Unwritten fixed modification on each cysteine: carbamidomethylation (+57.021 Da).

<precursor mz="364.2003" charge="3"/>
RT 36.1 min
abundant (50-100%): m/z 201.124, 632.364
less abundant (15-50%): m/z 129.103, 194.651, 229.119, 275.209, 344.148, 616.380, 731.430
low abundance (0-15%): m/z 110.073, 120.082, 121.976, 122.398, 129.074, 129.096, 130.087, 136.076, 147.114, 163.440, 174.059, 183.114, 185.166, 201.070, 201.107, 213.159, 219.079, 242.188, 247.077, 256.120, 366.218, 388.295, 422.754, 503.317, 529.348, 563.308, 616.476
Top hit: MDLVEN[Deamidated]IKK (prob. 99%)
Mods: deamidation on N6
Elemental formula: C47H83N11O16S
Calculated monoisotopic mass: 1089.5740 Da
Share of listed intensity explained: 50%
Cleavages seen: 7 of 8
Neutral mass: 1089.579 Da
Order not fixed by the main ion series: M1-D2
Ion assignments: y1-H2O at 129.10, y1-NH3 at 130.09, y1 at 147.11, y3 2+ at 194.65, a2 at 219.08, b2 at 247.08, y2 at 275.21, int VEN[Deamidated] at 344.15, y6 2+ at 366.22, y3 at 388.30, y7 2+ at 422.75, y4 at 503.32, y5 at 632.36, y6 at 731.43

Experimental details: The sample was prepared from Homo sapiens. The proteins were cleaved with trypsin. For these spectra the fragmentation method was HCD.